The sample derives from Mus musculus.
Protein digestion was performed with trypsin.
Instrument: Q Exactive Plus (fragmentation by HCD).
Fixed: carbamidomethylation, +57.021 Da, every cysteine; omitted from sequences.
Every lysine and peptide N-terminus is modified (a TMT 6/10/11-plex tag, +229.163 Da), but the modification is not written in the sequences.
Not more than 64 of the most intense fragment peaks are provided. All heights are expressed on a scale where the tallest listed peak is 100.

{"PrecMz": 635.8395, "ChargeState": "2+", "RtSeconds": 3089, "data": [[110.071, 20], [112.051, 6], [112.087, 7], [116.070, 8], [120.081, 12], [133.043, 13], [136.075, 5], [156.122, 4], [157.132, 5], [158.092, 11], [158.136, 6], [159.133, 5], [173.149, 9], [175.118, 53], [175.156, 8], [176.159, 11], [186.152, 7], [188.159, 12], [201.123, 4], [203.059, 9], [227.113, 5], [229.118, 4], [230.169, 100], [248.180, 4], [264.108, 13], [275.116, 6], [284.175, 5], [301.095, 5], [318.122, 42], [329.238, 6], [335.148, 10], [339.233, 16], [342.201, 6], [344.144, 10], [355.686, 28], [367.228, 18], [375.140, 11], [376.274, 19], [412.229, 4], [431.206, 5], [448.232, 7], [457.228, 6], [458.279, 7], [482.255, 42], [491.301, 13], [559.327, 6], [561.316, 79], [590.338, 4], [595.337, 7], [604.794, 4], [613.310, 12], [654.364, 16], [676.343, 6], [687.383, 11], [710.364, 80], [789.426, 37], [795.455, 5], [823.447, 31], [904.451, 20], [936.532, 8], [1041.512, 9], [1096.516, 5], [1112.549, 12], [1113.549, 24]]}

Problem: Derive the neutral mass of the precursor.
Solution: The expression (m/z − 1.00728) × 2 evaluates to 1269.664 Da.

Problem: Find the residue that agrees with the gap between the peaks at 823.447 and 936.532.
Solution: The spacing of 113.085 matches leucine or isoleucine (L/I), whose residue mass is 113.084.

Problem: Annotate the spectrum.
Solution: 175.118 [y1 +R]; 335.148 [y2 +C]; 448.232 [y3 +I]; 561.316 [y4 +L]; 676.343 [y5 +D]; 789.426 [y6 +L]; 904.451 [y7 +D]; 367.228 [b1 +H]; 482.255 [b2 +D]; 595.337 [b3 +L]; 710.364 [b4 +D]; 355.686 [b4^2]; 823.447 [b5 +L]; 412.229 [b5^2]; 936.532 [b6 +I]; 158.092 [y1-NH3]; 318.122 [y2-NH3]; 431.206 [y3-NH3]; 339.233 [a1]; 795.455 [a5]; 201.123 [int DL-CO]; 229.118 [int DL]; 342.201 [int LDL]; 344.144 [int DLD]; 457.228 [int DLDL]; 110.071 [imm. H]; 112.087 [imm. R-NH3]; 133.043 [imm. C(cam)]; 230.169 [cleaved tag]

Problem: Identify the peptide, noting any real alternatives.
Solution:
1. HDLDLICR	99%

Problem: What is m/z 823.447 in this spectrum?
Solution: The ion b5 accounts for m/z 823.447: the first 5 residues (HDLDL), charge 1+.

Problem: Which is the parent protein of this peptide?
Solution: Serine/threonine-protein phosphatase PP1-alpha catalytic subunit (Ppp1ca, P62137), residues 239 to 246; the same sequence is also encoded elsewhere (other genes: 2).

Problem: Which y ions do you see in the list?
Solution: y1, y2, y3, y4, y5, y6 and y7.

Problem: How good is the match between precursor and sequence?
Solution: -4.6 ppm, based on a calculated m/z of 635.8424.